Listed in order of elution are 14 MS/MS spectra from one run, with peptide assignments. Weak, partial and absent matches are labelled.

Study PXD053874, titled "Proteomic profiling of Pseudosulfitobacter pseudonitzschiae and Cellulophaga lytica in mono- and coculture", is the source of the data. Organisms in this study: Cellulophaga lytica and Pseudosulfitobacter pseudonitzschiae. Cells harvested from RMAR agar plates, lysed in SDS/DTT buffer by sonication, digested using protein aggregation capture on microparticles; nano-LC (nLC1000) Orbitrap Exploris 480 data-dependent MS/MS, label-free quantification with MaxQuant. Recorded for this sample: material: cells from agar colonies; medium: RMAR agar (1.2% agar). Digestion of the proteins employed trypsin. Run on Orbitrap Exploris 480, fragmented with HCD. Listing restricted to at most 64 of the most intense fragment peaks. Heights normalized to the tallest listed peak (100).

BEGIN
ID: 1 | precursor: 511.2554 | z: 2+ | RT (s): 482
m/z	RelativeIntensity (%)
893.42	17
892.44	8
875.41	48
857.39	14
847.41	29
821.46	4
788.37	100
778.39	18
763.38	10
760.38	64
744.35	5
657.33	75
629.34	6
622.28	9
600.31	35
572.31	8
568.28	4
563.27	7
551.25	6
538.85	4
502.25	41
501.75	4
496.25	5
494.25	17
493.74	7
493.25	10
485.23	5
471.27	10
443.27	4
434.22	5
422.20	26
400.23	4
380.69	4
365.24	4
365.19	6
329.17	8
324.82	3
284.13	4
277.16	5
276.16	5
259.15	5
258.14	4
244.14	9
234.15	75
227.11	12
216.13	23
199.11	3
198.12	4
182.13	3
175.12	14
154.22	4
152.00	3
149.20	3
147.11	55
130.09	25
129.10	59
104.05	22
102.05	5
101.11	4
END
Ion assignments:
y1+: 147.11
y2+: 234.15
y3+: 365.19
y4+: 422.20
y5+: 551.25
y6+: 622.28
y8+: 778.39
b2+: 244.14
b4+: 400.23
b5+: 471.27
b6+: 600.31
b7+: 657.33
b7++: 329.17
b8+: 788.37
b9+: 875.41
y1-H2O+: 129.10
y1-NH3+: 130.09
y2-H2O+: 216.13
y8-H2O+: 760.38
y8-H2O++: 380.69
b2-NH3+: 227.11
b3-NH3+: 284.13
b9-H2O+: 857.39
a5+: 443.27
a6+: 572.31
a9+: 847.41
prec-H2O++: 502.25
immonium K: 101.11
immonium E: 102.05
immonium M: 104.05
Peptide: SRGVAEGMSK
ID confidence: 90%
Modified residues: none
Mass error: -5.8 ppm
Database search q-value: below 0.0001

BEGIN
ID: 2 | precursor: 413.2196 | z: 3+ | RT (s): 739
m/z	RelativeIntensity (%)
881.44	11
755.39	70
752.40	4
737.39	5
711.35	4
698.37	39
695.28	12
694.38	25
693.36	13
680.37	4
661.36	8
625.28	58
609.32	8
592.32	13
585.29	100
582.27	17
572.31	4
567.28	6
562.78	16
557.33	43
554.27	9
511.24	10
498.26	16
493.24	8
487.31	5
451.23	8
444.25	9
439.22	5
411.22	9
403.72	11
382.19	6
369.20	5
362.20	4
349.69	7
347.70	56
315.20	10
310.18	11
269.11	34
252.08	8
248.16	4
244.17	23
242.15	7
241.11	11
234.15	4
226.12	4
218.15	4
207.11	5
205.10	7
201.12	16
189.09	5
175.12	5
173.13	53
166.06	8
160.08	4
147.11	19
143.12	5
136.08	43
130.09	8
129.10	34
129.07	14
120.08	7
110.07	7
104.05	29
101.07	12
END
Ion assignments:
y1+: 147.11
y2+: 234.15
y6+: 752.40
y7+: 881.44
y9++: 562.78
y1-H2O+: 129.10
y1-NH3+: 130.09
y4-H2O+: 493.24
y9-NH3++: 554.27
a2+: 201.12
immonium Q: 101.07
immonium Y: 136.08
Peptide: IDKELQNYSK
ID confidence: 90%
Modified residues: none
Mass error: +1.6 ppm
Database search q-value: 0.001
Apparently also in the isolation window: AGLSSTYK/2 at m/z 413.72, with b2+ 129.07, b3+ 242.15, y2+ 310.18, y3+ 411.22, y4+ 498.26, y5+ 585.29, y6+ 698.37, y7+ 755.39

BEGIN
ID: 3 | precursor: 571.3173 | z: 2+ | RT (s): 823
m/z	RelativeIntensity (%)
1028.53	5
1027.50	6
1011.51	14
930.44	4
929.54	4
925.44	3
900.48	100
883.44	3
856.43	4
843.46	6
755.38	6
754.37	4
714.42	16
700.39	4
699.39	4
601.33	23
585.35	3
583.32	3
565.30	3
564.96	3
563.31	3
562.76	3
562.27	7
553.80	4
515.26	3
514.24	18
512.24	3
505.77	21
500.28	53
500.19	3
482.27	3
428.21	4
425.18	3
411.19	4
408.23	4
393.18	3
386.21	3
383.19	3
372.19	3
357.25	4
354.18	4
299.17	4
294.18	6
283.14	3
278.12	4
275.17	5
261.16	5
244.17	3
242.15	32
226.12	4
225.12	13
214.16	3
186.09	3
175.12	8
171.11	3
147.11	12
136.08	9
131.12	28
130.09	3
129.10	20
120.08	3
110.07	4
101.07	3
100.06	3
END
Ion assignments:
y1+: 147.11
y3+: 275.17
y5+: 500.28
y6+: 601.33
y7+: 714.42
y8+: 843.46
y9+: 900.48
y10+: 1028.53
b2+: 242.15
b3+: 299.17
b4+: 428.21
y1-H2O+: 129.10
y1-NH3+: 130.09
y4-NH3+: 386.21
y6-H2O+: 583.32
y10-NH3+: 1011.51
y10-H2O++: 505.77
b2-NH3+: 225.12
b4-NH3+: 411.19
a2+: 214.16
internal QG: 186.09
internal PQ: 226.12
internal PQG: 283.14
internal PQGA: 354.18
immonium Q: 101.07
Peptide: LQGEITPQGAK
ID confidence: 99%
Modified residues: none
Mass error: +5.4 ppm
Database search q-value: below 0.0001

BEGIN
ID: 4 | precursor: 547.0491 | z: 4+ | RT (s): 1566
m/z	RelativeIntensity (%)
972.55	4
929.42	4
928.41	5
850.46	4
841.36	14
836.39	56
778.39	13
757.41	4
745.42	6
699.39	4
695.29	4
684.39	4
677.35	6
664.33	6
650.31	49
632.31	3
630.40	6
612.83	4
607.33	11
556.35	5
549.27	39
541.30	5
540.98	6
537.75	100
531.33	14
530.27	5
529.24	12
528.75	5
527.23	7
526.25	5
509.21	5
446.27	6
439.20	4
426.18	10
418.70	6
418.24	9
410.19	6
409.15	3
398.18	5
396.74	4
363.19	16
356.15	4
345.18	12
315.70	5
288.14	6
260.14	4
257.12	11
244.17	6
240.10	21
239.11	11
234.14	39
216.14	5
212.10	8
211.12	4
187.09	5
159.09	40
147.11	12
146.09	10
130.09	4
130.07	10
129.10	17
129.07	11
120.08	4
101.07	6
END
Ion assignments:
y1+: 147.11
y3+: 418.24
y4+: 531.33
y5+: 630.40
y5++: 315.70
y6+: 745.42
y10++: 607.33
b6+: 757.41
b13++: 778.39
y1-H2O+: 129.10
y1-NH3+: 130.09
Peptide: LRMEINSKPEELDVLDRK
ID confidence: 90%
Modified residues: none
Mass error: +4.6 ppm
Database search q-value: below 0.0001

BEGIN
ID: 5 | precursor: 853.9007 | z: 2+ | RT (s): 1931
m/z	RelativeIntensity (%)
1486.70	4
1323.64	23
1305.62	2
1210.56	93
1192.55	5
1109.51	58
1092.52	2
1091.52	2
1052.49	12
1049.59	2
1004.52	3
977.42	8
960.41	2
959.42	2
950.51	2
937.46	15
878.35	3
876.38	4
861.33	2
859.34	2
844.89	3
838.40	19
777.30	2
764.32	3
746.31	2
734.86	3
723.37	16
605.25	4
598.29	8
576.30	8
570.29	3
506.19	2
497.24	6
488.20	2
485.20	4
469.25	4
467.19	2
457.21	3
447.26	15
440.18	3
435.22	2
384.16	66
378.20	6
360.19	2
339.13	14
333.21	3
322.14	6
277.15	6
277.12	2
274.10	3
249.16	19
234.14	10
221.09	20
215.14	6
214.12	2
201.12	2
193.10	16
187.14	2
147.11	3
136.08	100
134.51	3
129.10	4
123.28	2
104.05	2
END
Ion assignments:
y1+: 147.11
y2+: 234.14
y3+: 333.21
y4+: 447.26
y5+: 576.30
y6+: 723.37
y7+: 838.40
y8+: 937.46
y9+: 1052.49
y10+: 1109.51
y11+: 1210.56
y12+: 1323.64
y13+: 1486.70
b2+: 221.09
b3+: 384.16
b4+: 497.24
b5+: 598.29
y1-H2O+: 129.10
y11-H2O+: 1192.55
y12-H2O+: 1305.62
y13-H2O++: 734.86
a2+: 193.10
a4+: 469.25
a5+: 570.29
prec-H2O++: 844.89
internal IT-CO: 187.14
internal NV: 214.12
internal IT: 215.14
internal YI-CO: 249.16
internal TGD: 274.10
internal FE: 277.12
internal YI: 277.15
internal YIT-H2O: 360.19
internal YIT: 378.20
internal YITG: 435.22
internal DFEN: 506.19
immonium Y: 136.08
Peptide: GYYITGDVDFENVSK
ID confidence: 99%
Modified residues: none
Mass error: +1.9 ppm
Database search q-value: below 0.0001

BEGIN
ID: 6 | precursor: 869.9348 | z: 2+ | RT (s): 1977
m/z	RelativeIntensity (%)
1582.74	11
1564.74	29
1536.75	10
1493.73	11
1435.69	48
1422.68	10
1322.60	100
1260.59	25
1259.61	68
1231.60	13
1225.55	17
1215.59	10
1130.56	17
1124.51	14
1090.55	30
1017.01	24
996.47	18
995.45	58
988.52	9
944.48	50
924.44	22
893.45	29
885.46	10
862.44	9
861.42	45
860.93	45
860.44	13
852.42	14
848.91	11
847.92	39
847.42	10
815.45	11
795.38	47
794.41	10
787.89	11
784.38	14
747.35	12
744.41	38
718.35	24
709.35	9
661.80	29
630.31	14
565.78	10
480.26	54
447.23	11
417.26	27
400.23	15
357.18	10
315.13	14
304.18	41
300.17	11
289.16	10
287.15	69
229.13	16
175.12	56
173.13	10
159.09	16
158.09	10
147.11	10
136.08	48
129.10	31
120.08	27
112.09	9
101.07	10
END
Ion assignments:
y1+: 175.12
y4+: 480.26
y6+: 795.38
y8+: 995.45
y9+: 1124.51
y10+: 1225.55
y11+: 1322.60
y11++: 661.80
y12+: 1435.69
y12++: 718.35
b2+: 304.18
b3+: 417.26
b6+: 744.41
b7+: 815.45
b8+: 944.48
b9+: 1130.56
b9++: 565.78
b10+: 1259.61
b10++: 630.31
b11+: 1422.68
b12++: 747.35
b13+: 1564.74
y1-NH3+: 158.09
y2-NH3+: 229.13
y3-NH3+: 300.17
y12-H2O++: 709.35
y13-NH3++: 787.89
b2-NH3+: 287.15
b3-NH3+: 400.23
a13+: 1536.75
prec-H2O++: 860.93
prec-NH3++: 861.42
immonium R-NH3: 112.09
immonium F: 120.08
immonium Y: 136.08
immonium W: 159.09
Peptide: FRLPTEAEWEYAAR
ID confidence: 99%
Modified residues: none
Mass error: +4.4 ppm
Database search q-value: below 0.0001

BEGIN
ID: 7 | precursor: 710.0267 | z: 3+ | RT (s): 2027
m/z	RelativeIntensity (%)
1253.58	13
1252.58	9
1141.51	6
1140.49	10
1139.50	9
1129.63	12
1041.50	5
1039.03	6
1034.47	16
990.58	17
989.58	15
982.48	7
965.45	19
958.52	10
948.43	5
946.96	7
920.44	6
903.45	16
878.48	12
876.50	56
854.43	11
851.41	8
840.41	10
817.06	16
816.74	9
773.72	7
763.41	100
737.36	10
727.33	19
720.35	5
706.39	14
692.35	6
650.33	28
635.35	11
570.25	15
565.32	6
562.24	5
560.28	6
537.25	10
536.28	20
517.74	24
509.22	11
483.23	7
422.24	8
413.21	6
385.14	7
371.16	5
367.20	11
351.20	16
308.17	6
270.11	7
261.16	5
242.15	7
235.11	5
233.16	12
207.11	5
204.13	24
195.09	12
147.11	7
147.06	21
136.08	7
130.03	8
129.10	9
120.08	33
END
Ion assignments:
y1+: 147.11
y2+: 204.13
y3+: 351.20
y4+: 422.24
y5+: 536.28
y6+: 635.35
y7+: 706.39
y8+: 763.41
y9+: 876.50
y10+: 989.58
b2+: 195.09
b3+: 308.17
b6+: 650.33
b7+: 737.36
b8+: 851.41
b9+: 965.45
b9++: 483.23
b10++: 570.25
b11+: 1252.58
y1-H2O+: 129.10
b19-H2O++: 982.48
internal IGA: 242.15
immonium F: 120.08
y10+ M+1: 990.58
b11+ M+1: 1253.58
Peptide: GHLDNISNNC[+71.0371]LIGAVNAFGK
ID confidence: 90%

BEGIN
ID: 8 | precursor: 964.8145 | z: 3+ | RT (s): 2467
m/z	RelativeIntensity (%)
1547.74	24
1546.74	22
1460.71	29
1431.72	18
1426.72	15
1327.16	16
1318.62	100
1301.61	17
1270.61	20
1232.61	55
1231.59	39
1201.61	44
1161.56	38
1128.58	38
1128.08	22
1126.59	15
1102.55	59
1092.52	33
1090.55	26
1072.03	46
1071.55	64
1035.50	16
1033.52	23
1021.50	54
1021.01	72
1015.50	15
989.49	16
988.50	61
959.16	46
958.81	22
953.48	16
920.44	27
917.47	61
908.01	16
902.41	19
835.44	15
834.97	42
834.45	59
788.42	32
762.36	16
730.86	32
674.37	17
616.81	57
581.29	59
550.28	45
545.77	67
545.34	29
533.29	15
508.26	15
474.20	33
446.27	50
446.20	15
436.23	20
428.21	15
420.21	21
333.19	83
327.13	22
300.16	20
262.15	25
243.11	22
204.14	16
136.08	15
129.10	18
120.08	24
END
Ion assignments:
y2+: 262.15
y3+: 333.19
y4+: 446.27
y5+: 545.34
y6+: 674.37
y7+: 788.42
y8+: 917.47
y9+: 988.50
y10+: 1102.55
y11+: 1231.59
y12+: 1318.62
y13+: 1431.72
y14+: 1546.74
b4+: 436.23
b5+: 550.28
b7+: 762.36
b9+: 920.44
b10+: 1033.52
b11+: 1090.55
b11++: 545.77
b12+: 1161.56
b12++: 581.29
b13+: 1232.61
b13++: 616.81
b15+: 1460.71
b15++: 730.86
y12-NH3+: 1301.61
b9-H2O+: 902.41
b10-H2O+: 1015.50
b10-H2O++: 508.26
prec-NH3+++: 958.81
internal ALD: 300.16
internal NPD: 327.13
prec-NH3+++ M+1: 959.16
y14+ M+1: 1547.74
Peptide: ANHINPDGTLGAALDISENAENEVIASR via the M+1 peak
ID confidence: 90%
Modified residues: none

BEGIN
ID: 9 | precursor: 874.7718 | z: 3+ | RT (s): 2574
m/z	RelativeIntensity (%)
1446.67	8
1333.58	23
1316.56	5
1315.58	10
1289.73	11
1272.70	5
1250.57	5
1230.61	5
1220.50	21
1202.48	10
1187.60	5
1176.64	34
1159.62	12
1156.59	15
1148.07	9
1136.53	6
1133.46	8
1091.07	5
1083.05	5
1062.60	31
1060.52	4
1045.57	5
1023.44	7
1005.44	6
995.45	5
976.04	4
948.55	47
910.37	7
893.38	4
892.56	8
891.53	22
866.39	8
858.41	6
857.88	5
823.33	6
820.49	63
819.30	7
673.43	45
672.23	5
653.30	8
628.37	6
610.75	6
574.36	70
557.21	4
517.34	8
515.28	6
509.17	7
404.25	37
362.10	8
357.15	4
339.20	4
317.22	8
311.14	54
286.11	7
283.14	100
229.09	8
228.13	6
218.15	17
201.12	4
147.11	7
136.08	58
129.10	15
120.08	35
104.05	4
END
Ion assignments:
y1+: 147.11
y2+: 218.15
y3+: 317.22
y4+: 404.25
y5+: 517.34
y6+: 574.36
y7+: 673.43
y8+: 820.49
y9+: 891.53
y10+: 948.55
y11+: 1062.60
y12+: 1176.64
y13+: 1289.73
y19++: 976.04
y21++: 1091.07
y22++: 1156.59
b2+: 311.14
b4+: 557.21
b5+: 672.23
b6+: 819.30
b9+: 1133.46
b10+: 1220.50
b10++: 610.75
b11+: 1333.58
b12+: 1446.67
b15++: 866.39
y1-H2O+: 129.10
y2-NH3+: 201.12
y11-NH3+: 1045.57
y12-NH3+: 1159.62
y13-NH3+: 1272.70
y22-NH3++: 1148.07
b10-H2O+: 1202.48
b11-H2O+: 1315.58
b11-NH3+: 1316.56
b15-NH3++: 857.88
a2+: 283.14
internal LN: 228.13
internal NN: 229.09
internal NNG: 286.11
internal NNGA: 357.15
internal MDD: 362.10
internal FMDD: 509.17
immonium M: 104.05
immonium F: 120.08
immonium Y: 136.08
Peptide: YFMDDFKGESILNNGAFVGISVAK
ID confidence: 99%
Modified residues: none
Mass error: +3.8 ppm
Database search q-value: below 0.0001

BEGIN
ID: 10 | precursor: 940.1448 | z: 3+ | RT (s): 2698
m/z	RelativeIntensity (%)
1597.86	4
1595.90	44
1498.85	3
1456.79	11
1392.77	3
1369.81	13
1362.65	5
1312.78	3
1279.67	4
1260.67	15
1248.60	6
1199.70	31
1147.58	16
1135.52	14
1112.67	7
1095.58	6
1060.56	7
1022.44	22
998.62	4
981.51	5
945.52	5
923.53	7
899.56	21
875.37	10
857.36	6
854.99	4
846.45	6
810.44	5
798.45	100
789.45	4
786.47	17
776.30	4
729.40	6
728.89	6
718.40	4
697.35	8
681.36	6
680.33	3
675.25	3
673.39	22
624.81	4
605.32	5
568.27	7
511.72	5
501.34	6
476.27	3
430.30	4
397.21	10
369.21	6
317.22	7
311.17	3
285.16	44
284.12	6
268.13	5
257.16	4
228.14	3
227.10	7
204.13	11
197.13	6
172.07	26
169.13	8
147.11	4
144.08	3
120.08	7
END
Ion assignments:
y1+: 147.11
y4+: 476.27
y5+: 605.32
y6+: 718.40
y7+: 846.45
y8+: 945.52
y9+: 1060.56
y10+: 1147.58
y11+: 1260.67
y13+: 1456.79
y13++: 728.89
b5+: 675.25
b6+: 776.30
b7+: 875.37
b8+: 1022.44
b8++: 511.72
b9+: 1135.52
b9++: 568.27
b10+: 1248.60
b10++: 624.81
b11+: 1362.65
b7-H2O+: 857.36
internal NPV: 311.17
immonium F: 120.08
y13++ M+1: 729.40
Peptide: MNHYETVFILNPVLSDVQIEETVK
ID confidence: 90%
Modified residues: none
Mass error: -4.7 ppm
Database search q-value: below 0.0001

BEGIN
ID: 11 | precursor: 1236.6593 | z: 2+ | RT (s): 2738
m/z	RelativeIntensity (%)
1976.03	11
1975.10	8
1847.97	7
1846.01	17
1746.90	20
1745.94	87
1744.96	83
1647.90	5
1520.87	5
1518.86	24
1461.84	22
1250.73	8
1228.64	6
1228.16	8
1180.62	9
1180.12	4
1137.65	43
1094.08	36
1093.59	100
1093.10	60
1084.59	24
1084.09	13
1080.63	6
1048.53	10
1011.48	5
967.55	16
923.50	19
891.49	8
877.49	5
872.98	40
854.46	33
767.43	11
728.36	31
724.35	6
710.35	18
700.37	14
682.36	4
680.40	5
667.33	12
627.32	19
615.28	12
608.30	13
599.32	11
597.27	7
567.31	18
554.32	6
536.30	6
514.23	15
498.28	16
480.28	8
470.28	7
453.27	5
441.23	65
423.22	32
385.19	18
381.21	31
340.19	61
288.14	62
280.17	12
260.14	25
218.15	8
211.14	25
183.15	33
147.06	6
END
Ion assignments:
y2+: 218.15
y3+: 381.21
y4+: 480.28
y5+: 567.31
y6+: 680.40
y7+: 767.43
y8+: 854.46
y9+: 967.55
y10+: 1080.63
y11+: 1137.65
y12+: 1250.73
y14+: 1461.84
y15+: 1518.86
y16+: 1647.90
y17+: 1744.96
y17++: 872.98
y18+: 1846.01
y18++: 923.50
y21++: 1093.10
y22++: 1180.12
b2+: 288.14
b3+: 385.19
b4+: 498.28
b5+: 627.32
b6+: 728.36
b9+: 1011.48
y21-H2O++: 1084.09
y21-NH3++: 1084.59
b6-H2O+: 710.35
a2+: 260.14
a4+: 470.28
a5+: 599.32
a6+: 700.37
internal PI-CO: 183.15
internal PI: 211.14
internal PIE: 340.19
internal PIET: 441.23
internal C[+71.0371]PIE: 514.23
internal PEGPNI: 608.30
internal PIETPE: 667.33
y22++ M+1: 1180.62
Peptide: LC[+71.0371]PIETPEGPNIGLISSLSVYAK
ID confidence: 90%

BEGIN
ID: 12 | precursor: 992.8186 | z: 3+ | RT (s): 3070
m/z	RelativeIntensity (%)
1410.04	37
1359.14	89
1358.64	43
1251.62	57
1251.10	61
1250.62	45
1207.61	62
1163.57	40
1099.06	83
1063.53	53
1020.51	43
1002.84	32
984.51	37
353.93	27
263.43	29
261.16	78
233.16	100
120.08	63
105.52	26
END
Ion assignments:
y19++: 1063.53
y20++: 1099.06
y21++: 1163.57
y23++: 1250.62
y25++: 1358.64
b2+: 261.16
a2+: 233.16
immonium F: 120.08
y25++ M+1: 1359.14
Peptide: LFSESSEASYEAAITSSIDDLSRQLEK
ID confidence: 60%

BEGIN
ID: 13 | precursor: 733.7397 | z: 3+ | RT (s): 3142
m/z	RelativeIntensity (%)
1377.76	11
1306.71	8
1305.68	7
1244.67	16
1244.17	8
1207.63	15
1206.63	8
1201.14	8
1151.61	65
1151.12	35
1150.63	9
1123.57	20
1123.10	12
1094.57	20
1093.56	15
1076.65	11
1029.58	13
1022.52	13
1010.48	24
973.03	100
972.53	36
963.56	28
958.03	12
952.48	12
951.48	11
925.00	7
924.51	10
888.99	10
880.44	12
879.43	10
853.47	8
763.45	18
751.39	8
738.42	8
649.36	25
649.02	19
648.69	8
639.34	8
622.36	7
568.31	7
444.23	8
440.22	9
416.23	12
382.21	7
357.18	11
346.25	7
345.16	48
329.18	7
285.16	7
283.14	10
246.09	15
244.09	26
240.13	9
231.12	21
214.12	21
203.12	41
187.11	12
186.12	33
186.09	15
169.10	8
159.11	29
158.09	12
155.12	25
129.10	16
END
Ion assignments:
y6+: 763.45
y8+: 963.56
y9+: 1076.65
y17++: 958.03
b2+: 186.09
b3+: 285.16
b9+: 879.43
b9++: 440.22
b10+: 1010.48
b11+: 1123.57
y1-H2O+: 129.10
b13-H2O+: 1305.68
a2+: 158.09
Peptide: NAVGEHTLGMILSLFNKLNK
ID confidence: 90%
Modified residues: none
Mass error: +4.1 ppm
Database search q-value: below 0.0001
Apparently also in the isolation window: VMNVSVGGELPAAAEKAVLAAAEEFEKAK/4 at m/z 733.14, with b2+ 231.12, b3+ 345.16, y3+ 346.25, b4+ 444.23, y5+ 622.36, y7+ 880.44, y8+ 951.48, y9+ 1022.52, y10+ 1093.56, y11+ 1206.63

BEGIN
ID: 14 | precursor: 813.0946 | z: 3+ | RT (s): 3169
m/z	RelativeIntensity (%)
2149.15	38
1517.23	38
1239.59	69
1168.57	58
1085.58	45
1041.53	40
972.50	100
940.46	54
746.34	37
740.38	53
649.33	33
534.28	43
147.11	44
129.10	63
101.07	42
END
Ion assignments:
y1+: 147.11
y6+: 740.38
y8+: 940.46
y10+: 1168.57
y11+: 1239.59
b9+: 972.50
b10+: 1085.58
y1-H2O+: 129.10
b10-H2O++: 534.28
immonium Q: 101.07
Peptide: KDLSTAIDQLLADIEAGNKYMK
ID confidence: 90%
Modified residues: none
Mass error: +2.0 ppm
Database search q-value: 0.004